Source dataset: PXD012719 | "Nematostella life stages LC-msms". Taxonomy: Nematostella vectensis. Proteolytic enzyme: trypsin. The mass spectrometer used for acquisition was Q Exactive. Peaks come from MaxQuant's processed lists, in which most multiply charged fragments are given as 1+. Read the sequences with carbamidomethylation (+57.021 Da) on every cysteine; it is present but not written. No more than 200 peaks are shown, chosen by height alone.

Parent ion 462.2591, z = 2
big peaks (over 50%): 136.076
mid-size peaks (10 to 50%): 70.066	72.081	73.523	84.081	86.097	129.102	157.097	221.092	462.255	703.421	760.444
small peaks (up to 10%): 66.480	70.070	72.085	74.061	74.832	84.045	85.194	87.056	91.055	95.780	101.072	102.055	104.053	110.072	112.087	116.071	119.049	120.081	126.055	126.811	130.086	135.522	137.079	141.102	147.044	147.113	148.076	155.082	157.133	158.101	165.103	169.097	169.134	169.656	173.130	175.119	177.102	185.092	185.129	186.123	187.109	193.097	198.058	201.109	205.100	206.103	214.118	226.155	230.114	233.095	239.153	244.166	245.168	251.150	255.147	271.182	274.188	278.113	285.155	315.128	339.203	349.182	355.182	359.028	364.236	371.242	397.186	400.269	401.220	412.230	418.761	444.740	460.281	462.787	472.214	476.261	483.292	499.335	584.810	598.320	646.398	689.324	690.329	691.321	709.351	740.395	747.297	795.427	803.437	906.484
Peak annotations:
147.113 → y_1
244.166 → y_2
400.269 → y_3
499.335 → y_4
646.398 → y_5
703.421 → y_6
760.444 → y_7
221.092 → b_2
278.113 → b_3
129.102 → y_1-H2O
130.086 → y_1-NH3
226.155 → y_2-H2O
193.097 → a_2
462.255 → precursor++
70.066 → Imm-P
72.081 → Imm-V
84.081 → Imm-K-NH3
112.087 → Imm-R-NH3
120.081 → Imm-F
136.076 → Imm-Y
137.079 → Imm-Y 13C
245.168 → y_2 13C
Candidate: YGGFVRPK (0.99)
Elemental formula: C44H66N12O10; Calculated monoisotopic mass: 922.5025 Da; Mass error: +1.3 ppm; Share of listed intensity explained: 61%; Bonds covered: 7 of 7; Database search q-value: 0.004; From protein: CAP-Gly domain-containing protein (NEMVEDRAFT_v1g186704, A7S7S7); Protein's organism: Nematostella vectensis; Order taken from the database: none